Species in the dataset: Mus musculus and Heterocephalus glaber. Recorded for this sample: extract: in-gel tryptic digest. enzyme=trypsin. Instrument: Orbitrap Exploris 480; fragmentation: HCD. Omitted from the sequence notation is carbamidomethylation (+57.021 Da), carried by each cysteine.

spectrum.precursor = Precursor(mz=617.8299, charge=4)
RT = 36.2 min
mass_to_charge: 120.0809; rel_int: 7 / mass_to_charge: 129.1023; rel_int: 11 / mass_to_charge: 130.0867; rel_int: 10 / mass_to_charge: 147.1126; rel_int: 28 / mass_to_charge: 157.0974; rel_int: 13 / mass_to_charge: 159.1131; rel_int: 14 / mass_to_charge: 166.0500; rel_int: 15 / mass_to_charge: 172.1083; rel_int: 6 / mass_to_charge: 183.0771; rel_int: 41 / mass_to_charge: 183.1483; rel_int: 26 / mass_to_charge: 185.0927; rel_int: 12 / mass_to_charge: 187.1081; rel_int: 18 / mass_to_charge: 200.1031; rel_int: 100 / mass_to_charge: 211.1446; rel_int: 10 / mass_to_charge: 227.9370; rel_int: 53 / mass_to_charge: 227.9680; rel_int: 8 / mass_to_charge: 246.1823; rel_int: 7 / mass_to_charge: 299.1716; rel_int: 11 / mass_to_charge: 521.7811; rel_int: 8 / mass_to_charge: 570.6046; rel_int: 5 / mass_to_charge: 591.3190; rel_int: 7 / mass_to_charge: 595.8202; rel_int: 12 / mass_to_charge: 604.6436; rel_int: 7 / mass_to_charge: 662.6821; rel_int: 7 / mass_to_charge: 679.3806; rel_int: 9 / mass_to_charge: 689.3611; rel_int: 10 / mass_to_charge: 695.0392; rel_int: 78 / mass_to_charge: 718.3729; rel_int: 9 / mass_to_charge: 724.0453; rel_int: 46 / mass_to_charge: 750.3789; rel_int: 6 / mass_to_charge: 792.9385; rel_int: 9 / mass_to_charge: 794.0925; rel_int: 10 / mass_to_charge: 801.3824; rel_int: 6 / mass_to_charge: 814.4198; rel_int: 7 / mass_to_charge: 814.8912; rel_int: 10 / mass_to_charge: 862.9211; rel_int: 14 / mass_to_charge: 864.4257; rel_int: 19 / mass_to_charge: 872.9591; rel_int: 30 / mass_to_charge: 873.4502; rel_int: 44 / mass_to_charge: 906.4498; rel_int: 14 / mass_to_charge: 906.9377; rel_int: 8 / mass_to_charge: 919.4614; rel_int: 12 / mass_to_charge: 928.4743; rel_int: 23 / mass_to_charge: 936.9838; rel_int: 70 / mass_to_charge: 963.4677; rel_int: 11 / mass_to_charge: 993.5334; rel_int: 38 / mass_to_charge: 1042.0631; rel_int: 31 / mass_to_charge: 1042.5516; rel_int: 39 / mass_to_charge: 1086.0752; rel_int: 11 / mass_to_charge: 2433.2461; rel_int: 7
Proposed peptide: AQVSPIQCNIRKEEEVNNLVK, very high, 99%
Modifications: only the fixed ones
Theoretical neutral mass: 2467.2853 Da
Matched intensity: 67%
Backbone bonds with an ion: 10 of 20
From protein: Peroxisomal trans-2-enoyl-CoA reductase (Pecr, A0AAX6Q3M7)
Protein positions: 72-92
Taxon: Heterocephalus glaber
Precursor neutral mass: 2467.290 Da
Stretches of unproven order: A1-Q2, N9-I10, R11-L19
Fragment matches:
200.1031: b2+
695.0392: y17+++
936.9838: y15++
724.0453: y18+++
183.0771: b2-NH3+
993.5334: y16++
1042.0631: y17++
872.9591: y14++
147.1126: y1+
183.1483: PI-CO internal
928.4743: y15-NH3++
864.4257: y14-NH3++
187.1081: VS internal
159.1131: VS-CO internal
157.0974: SP-CO internal
185.0927: SP internal
129.1023: y1-H2O+
299.1716: b3+
130.0867: y1-NH3+
689.3611: b12-H2O++
211.1446: PI internal
792.9385: y13++
679.3806: y11++
246.1823: y2+
662.6821: y16+++
172.1083: a2+